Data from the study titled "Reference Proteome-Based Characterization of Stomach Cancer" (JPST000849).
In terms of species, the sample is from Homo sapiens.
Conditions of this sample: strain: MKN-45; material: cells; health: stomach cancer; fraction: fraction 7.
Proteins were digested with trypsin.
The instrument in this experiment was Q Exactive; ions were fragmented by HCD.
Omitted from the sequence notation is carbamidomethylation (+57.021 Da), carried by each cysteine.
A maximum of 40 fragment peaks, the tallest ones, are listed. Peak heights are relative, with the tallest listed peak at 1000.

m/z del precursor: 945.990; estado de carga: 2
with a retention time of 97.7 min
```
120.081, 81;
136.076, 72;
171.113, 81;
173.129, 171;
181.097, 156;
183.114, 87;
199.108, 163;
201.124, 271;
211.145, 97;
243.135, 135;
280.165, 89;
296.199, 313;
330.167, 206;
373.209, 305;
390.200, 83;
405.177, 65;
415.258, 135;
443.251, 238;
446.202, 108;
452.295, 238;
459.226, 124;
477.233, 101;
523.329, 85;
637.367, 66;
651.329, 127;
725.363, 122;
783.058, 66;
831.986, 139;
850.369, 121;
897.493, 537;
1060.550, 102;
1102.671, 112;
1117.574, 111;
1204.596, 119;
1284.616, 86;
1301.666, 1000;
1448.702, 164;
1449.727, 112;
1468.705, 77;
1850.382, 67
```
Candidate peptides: {"LSLEFPSGYPYNAPTVK(+8)": "very high, 99%"}
Calculated mass: 1889.9655 Da
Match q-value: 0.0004
Protein match: Ubiquitin-conjugating enzyme E2 C (UBE2C, O00762)
Taxon: Homo sapiens
Neutral mass: 1889.965 Da
Fragment annotation: {"Imm-F": 120.081, "Imm-Y": 136.076, "internal PT-CO": 171.113, "a2+": 173.129, "internal PT-H2O": 181.097, "b2-H2O+": 183.114, "internal PT": 199.108, "b2+": 201.124, "internal LE": 243.135, "b3-H2O+": 296.199, "internal SLE": 330.167, "internal LEF": 390.200, "internal PSGY": 405.177, "b4+": 443.251, "internal PYNA": 446.202, "y4+": 452.295, "internal SLEF": 477.233, "y5+": 523.329, "y6+": 637.367, "y12++": 651.329, "y8+": 897.493, "y9+": 1060.550, "y10+": 1117.574, "y11+": 1204.596, "y12-NH3+": 1284.616, "y12+": 1301.666, "y13+": 1448.702}